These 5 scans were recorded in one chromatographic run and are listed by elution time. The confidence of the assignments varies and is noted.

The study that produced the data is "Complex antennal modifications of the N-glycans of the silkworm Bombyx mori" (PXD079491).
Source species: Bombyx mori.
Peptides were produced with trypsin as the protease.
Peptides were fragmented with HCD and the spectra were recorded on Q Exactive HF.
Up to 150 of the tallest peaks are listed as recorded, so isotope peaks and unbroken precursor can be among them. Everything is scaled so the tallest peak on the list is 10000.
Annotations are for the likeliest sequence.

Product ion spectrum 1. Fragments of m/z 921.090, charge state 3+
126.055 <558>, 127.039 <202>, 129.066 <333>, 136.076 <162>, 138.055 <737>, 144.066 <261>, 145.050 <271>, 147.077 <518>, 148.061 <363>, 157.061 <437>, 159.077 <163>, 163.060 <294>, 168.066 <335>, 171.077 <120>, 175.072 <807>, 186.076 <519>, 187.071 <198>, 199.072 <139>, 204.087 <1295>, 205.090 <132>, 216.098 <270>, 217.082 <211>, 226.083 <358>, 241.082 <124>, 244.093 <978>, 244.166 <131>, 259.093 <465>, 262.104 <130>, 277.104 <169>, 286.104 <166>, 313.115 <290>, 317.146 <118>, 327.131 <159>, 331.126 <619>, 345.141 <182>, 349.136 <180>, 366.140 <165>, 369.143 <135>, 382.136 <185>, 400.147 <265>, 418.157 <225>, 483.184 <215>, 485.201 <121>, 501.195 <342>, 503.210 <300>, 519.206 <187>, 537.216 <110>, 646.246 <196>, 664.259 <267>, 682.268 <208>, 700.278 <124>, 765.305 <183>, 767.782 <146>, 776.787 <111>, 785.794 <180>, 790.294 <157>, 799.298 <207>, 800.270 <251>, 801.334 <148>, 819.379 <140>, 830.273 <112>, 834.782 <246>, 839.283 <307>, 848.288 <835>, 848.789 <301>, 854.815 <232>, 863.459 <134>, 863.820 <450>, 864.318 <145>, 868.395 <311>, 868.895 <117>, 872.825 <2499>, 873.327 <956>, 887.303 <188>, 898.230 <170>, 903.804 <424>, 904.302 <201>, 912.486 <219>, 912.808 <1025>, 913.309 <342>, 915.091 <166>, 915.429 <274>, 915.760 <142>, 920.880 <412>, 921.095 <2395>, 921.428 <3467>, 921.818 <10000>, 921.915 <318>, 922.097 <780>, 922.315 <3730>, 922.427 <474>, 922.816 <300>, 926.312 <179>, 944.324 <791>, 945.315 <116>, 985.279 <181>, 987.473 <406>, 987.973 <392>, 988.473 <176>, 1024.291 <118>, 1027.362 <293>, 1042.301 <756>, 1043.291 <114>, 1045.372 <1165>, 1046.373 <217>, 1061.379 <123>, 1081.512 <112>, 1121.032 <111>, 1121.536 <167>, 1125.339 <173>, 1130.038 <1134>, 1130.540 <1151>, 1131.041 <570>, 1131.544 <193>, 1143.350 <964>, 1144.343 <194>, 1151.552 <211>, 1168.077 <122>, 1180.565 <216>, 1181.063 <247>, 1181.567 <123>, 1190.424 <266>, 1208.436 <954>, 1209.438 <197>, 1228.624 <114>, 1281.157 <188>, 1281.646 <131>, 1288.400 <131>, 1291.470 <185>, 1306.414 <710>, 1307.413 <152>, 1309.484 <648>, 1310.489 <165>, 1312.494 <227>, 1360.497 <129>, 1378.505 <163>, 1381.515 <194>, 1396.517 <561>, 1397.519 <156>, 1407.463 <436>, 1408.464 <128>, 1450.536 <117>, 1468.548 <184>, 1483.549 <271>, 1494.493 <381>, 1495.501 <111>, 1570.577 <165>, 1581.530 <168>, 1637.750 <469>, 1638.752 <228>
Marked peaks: a2 at 159.077; b2 at 187.071; y2 at 244.166; b5-H2O at 485.201; b5 at 503.210; y8 at 912.486; p-H2O 3+ at 915.091; p-H2O 3+ M+1 at 915.429; p-H2O 3+ M+2 at 915.760; p 3+ at 921.095; p 3+ M+1 at 921.428; y18 2+ at 987.473; y18 2+ M+1 at 987.973; y18 2+ M+2 at 988.473; y20 2+ at 1081.512; y21-H2O 2+ at 1121.032; y21-NH3 2+ at 1121.536; y21 2+ at 1130.038; y21 2+ M+1 at 1130.540; y21 2+ M+2 at 1131.041; y21 2+ M+3 at 1131.544; y22 2+ at 1180.565; y22 2+ M+1 at 1181.063; y22 2+ M+2 at 1181.567; y11 at 1228.624
Rank 1: DASQTPSTPSSHEAHSQTPEVQQSPK (confidence 60%)

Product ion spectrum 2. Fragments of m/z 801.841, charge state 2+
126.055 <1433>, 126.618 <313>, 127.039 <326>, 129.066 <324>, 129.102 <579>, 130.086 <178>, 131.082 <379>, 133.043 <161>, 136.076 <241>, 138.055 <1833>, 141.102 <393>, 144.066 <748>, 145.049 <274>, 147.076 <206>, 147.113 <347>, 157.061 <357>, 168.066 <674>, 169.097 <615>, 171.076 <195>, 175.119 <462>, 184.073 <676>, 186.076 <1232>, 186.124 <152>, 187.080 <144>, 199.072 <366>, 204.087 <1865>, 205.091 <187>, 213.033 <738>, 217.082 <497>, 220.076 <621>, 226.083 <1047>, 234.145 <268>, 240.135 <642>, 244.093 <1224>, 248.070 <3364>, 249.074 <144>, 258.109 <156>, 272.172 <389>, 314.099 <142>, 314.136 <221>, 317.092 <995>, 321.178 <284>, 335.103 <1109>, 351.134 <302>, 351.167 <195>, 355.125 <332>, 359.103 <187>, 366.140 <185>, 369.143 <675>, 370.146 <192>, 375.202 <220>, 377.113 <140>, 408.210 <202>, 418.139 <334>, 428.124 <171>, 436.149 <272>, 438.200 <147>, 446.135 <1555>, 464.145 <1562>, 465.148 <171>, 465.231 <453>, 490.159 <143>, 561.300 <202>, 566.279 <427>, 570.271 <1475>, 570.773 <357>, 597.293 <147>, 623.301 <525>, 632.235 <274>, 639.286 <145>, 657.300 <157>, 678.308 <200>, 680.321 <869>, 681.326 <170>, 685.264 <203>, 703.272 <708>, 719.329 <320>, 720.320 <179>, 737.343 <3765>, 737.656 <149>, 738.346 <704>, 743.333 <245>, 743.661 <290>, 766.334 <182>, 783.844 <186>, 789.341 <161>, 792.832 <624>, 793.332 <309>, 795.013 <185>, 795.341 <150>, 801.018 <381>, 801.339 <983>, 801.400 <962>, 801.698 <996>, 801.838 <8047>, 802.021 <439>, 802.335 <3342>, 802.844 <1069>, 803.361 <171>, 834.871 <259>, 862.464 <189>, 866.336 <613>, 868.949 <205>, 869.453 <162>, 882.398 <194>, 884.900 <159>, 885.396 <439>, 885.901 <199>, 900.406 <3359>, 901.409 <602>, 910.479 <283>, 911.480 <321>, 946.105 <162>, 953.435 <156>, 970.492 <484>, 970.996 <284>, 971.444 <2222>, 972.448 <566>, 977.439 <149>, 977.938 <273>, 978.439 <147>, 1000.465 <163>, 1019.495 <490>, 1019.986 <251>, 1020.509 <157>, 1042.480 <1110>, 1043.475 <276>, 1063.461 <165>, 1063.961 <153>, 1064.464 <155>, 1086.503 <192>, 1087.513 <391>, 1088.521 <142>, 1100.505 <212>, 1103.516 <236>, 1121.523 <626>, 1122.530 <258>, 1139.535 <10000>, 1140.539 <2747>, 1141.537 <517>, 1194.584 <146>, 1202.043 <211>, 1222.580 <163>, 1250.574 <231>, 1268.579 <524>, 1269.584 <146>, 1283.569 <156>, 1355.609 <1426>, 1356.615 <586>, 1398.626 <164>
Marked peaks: y1-H2O at 129.102; y1-NH3 at 130.086; immonium C(cam) at 133.043; immonium Y at 136.076; internal PA-CO at 141.102; y1 at 147.113; internal PA at 169.097; internal SE-H2O at 199.072; internal SE at 217.082; a2 at 220.076; y2 at 234.145; internal PAA at 240.135; b2 at 248.070; b2 M+1 at 249.074; internal SEP at 314.136; b3-H2O at 317.092; y3 at 321.178; b3 at 335.103; internal C(+57.02)SE-H2O at 359.103; internal C(+57.02)SE at 377.113; y4 at 408.210; a4 at 436.149; b4-H2O at 446.135; b4 at 464.145; b4 M+1 at 465.148; y5 at 465.231; y6 at 566.279; y13 2+ at 570.271; y13 2+ M+1 at 570.773; y7 at 623.301; b6 at 632.235; y15 2+ at 678.308; y8 at 680.321; y8 M+1 at 681.326; b7-H2O at 685.264; b7 at 703.272; y9-H2O at 719.329; y9-NH3 at 720.320; y9 at 737.343; y9 M+1 at 738.346; p-H2O 2+ at 792.832; p-H2O 2+ M+1 at 793.332; p 2+ at 801.838; p 2+ M+1 at 802.335; p 2+ M+2 at 802.844; b8 at 866.336; y10-H2O at 882.398; y10 at 900.406; y10 M+1 at 901.409; y11-H2O at 953.435; y11 at 971.444; y11 M+1 at 972.448; y12 at 1042.480; y12 M+1 at 1043.475; y13-H2O at 1121.523; y13-H2O M+1 at 1122.530; y13 at 1139.535; y13 M+1 at 1140.539; y13 M+2 at 1141.537; y14-H2O at 1250.574; y14 at 1268.579; y14 M+1 at 1269.584; y15 at 1355.609; y15 M+1 at 1356.615
Rank 1: SC(+57.02)SEPAAYGGGTGSSSK (confidence 99%)
Intensity explained: 67%
Bond coverage: 15 of 16
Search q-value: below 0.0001
Protein's organism: Bombyx mori

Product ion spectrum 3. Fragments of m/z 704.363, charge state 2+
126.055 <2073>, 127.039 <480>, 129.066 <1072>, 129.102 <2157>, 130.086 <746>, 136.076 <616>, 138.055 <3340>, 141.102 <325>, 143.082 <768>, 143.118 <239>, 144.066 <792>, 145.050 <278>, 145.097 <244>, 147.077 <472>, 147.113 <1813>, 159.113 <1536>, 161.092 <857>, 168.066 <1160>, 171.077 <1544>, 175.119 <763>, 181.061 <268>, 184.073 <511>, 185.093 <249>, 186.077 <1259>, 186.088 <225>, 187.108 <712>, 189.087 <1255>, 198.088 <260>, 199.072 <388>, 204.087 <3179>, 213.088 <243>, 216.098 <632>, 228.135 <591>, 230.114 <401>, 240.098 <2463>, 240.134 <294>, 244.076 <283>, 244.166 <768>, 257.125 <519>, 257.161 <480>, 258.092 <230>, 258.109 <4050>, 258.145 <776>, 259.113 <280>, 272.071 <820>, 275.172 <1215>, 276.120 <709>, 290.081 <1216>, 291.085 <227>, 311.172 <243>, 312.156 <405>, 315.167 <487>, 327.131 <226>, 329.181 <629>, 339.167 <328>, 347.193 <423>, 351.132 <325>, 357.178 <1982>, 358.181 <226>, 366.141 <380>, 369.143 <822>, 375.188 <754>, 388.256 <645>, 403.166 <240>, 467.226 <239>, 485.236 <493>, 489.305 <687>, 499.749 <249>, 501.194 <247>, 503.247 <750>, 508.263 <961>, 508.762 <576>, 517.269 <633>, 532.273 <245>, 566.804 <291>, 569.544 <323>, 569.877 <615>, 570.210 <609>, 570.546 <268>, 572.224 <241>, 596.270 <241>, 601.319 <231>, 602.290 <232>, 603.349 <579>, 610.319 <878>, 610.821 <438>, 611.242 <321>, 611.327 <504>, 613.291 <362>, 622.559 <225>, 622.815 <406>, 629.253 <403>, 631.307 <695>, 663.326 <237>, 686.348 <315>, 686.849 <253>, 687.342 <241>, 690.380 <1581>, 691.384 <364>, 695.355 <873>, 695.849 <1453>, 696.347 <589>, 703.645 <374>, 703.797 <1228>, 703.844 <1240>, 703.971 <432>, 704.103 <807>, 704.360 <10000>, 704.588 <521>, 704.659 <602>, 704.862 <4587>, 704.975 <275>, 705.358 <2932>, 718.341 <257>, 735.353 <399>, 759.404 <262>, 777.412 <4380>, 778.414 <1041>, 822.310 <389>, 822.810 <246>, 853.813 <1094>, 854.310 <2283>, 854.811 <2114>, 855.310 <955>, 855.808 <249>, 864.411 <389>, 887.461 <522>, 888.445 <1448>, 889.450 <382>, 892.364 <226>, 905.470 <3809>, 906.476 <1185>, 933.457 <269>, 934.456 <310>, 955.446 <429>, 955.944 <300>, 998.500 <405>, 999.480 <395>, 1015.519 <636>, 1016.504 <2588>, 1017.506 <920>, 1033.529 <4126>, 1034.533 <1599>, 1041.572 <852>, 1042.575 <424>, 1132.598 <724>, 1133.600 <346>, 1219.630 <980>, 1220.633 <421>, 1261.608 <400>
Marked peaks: y1-H2O at 129.102; y1-NH3 at 130.086; y1 at 147.113; internal SV-CO at 159.113; a2 at 161.092; b2-H2O at 171.077; internal SV at 187.108; b2 at 189.087; internal QS-H2O at 198.088; internal QS at 216.098; internal VQ at 228.135; internal QQ at 257.125; y2-H2O at 257.161; b3-H2O at 258.109; y2-NH3 at 258.145; b3-H2O M+1 at 259.113; y2 at 275.172; b3 at 276.120; internal NTL-H2O at 311.172; internal SVQ at 315.167; internal NTL at 329.181; a4 at 347.193; b4-H2O at 357.178; b4-H2O M+1 at 358.181; b4 at 375.188; y3 at 388.256; b5-H2O at 485.236; y4 at 489.305; b5 at 503.247; y9-H2O 2+ at 508.263; y9-H2O 2+ M+1 at 508.762; y9 2+ at 517.269; y10 2+ at 566.804; y11-H2O 2+ at 601.319; y5 at 603.349; y11 2+ at 610.319; y11 2+ M+1 at 610.821; y11 2+ M+2 at 611.327; b6-H2O at 613.291; b6 at 631.307; y6 at 690.380; y6 M+1 at 691.384; p-H2O 2+ at 695.355; p-NH3 2+ at 695.849; p-NH3 2+ M+1 at 696.347; p 2+ at 704.360; p 2+ M+1 at 704.862; p 2+ M+2 at 705.358; b7 at 718.341; y7-H2O at 759.404; y7 at 777.412; y7 M+1 at 778.414; y8-H2O at 887.461; y8-NH3 at 888.445; y8-NH3 M+1 at 889.450; y8 at 905.470; y8 M+1 at 906.476; y9-H2O at 1015.519; y9-NH3 at 1016.504; y9-NH3 M+1 at 1017.506; y9 at 1033.529; y9 M+1 at 1034.533; y10 at 1132.598; y10 M+1 at 1133.600; y11 at 1219.630; y11 M+1 at 1220.633; b12 at 1261.608
Rank 1: STSVQQSSNTLQK (confidence 99%)
Intensity explained: 61%
Bond coverage: 11 of 12
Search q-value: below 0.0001

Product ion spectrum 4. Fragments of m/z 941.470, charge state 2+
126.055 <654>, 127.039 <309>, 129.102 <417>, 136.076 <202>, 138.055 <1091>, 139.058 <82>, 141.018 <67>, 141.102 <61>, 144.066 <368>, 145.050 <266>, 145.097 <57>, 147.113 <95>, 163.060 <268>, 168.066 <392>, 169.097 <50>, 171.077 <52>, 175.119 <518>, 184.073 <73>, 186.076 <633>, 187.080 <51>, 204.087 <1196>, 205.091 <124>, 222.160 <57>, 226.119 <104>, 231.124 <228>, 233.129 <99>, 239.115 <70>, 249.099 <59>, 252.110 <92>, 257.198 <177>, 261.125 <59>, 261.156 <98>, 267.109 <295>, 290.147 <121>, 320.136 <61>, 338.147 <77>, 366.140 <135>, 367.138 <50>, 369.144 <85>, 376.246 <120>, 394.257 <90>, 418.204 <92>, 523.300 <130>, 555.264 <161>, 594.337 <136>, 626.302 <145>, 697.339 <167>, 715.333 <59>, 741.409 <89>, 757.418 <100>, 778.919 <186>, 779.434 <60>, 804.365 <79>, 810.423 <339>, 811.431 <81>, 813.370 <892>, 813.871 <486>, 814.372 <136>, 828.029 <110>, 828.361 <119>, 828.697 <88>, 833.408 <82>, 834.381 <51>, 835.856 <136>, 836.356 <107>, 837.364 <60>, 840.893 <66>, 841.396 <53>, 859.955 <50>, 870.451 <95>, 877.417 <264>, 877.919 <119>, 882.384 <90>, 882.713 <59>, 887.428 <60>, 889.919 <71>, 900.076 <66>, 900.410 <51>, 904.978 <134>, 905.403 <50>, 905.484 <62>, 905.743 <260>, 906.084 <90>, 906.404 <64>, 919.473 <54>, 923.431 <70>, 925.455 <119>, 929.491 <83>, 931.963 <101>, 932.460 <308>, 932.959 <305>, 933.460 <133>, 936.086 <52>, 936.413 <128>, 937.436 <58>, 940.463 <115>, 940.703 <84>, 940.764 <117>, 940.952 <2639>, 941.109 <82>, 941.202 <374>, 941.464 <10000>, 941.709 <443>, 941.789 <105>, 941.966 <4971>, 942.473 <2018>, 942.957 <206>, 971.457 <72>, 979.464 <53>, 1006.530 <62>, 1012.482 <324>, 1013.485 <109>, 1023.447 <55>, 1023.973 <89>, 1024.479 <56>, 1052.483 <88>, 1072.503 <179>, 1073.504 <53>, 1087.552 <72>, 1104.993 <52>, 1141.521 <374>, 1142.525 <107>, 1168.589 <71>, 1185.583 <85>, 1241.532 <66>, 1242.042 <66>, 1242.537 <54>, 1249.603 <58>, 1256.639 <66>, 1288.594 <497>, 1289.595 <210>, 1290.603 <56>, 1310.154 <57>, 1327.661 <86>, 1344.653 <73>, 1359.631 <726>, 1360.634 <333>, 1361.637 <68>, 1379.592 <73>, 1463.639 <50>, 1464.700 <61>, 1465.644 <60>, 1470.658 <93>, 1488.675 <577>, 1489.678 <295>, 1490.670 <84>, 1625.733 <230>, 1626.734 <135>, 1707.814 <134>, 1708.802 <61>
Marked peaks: y1 at 175.119; internal HE-CO at 239.115; internal HE-H2O at 249.099; b2 at 257.198; internal HE at 267.109; y2 at 290.147; internal HEA-H2O at 320.136; internal HEA at 338.147; b3-H2O at 376.246; b3 at 394.257; y3 at 418.204; b4 at 523.300; y4 at 555.264; b5 at 594.337; y5 at 626.302; y6 at 697.339; b6 at 741.409; y14-H2O 2+ at 804.365; y7 at 810.423; y7 M+1 at 811.431; y14 2+ at 813.370; y14 2+ M+1 at 813.871; y14 2+ M+2 at 814.372; b7 at 870.451; y15 2+ at 877.417; y15 2+ M+1 at 877.919; y8 at 925.455; p-H2O 2+ at 932.460; p-H2O 2+ M+1 at 932.959; p-H2O 2+ M+2 at 933.460; p 2+ at 941.464; p 2+ M+1 at 941.966; p 2+ M+2 at 942.473; y9 at 1012.482; y9 M+1 at 1013.485; b9 at 1072.503; b9 M+1 at 1073.504; y10 at 1141.521; y10 M+1 at 1142.525; b10 at 1185.583; b11 at 1256.639; y11 at 1288.594; y11 M+1 at 1289.595; y11 M+2 at 1290.603; b12 at 1327.661; y12 at 1359.631; y12 M+1 at 1360.634; y12 M+2 at 1361.637; y13-H2O at 1470.658; y13 at 1488.675; y13 M+1 at 1489.678; y13 M+2 at 1490.670; y14 at 1625.733; y14 M+1 at 1626.734; b15 at 1707.814
Rank 1: KKHEAFESDLAAHQDR (confidence 99%)
Intensity explained: 63%
Bond coverage: 15 of 15
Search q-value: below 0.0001

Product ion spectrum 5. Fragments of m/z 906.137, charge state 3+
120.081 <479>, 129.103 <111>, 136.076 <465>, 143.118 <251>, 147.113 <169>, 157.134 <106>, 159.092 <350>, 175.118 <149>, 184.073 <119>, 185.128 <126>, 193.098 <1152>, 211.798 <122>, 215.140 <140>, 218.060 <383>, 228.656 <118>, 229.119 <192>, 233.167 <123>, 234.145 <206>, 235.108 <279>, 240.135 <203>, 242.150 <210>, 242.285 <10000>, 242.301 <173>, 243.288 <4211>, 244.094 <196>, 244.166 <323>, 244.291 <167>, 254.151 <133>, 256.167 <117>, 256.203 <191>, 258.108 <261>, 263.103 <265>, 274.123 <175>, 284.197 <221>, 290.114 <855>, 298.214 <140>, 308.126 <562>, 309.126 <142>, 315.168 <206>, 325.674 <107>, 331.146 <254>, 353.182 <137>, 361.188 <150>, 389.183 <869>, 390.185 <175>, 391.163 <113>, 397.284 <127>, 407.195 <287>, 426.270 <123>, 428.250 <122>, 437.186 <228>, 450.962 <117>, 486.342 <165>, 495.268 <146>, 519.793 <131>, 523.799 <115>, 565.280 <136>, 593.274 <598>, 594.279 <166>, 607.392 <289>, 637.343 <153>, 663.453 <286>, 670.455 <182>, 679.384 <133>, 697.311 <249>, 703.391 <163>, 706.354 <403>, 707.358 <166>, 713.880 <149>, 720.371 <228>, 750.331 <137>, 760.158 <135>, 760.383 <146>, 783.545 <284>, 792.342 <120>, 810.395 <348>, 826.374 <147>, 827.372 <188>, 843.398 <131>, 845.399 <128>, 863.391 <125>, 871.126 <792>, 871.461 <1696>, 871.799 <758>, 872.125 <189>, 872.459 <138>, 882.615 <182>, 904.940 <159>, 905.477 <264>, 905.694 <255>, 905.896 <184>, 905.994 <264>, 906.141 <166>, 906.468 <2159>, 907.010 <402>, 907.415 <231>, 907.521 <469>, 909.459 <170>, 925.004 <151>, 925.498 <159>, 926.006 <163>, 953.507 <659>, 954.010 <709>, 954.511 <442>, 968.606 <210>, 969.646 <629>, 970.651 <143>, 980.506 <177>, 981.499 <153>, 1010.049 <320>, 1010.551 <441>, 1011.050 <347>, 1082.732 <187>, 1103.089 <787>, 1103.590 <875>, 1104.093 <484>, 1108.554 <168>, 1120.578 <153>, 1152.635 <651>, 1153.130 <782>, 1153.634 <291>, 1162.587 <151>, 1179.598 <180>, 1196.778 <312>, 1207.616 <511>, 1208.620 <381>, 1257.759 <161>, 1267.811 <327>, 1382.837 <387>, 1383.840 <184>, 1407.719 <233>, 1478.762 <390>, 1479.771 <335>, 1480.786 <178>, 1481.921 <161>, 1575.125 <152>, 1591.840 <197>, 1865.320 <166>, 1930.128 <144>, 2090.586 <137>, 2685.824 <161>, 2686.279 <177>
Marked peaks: immonium F at 120.081; immonium Y at 136.076; y1 at 175.118; a2 at 215.140; y5 at 697.311; y6 at 810.395; b7 at 845.399; y7 at 909.459; y8 at 980.506; y9 at 1108.554; y10-NH3 at 1162.587; y10 at 1179.598
Rank 1: LETLC(+57.02)DLYDTLSIAQAVIFC(+57.02)NTR (confidence 90%)
Intensity explained: 5%
Bond coverage: 8 of 22
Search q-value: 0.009
Protein's organism: Bombyx mori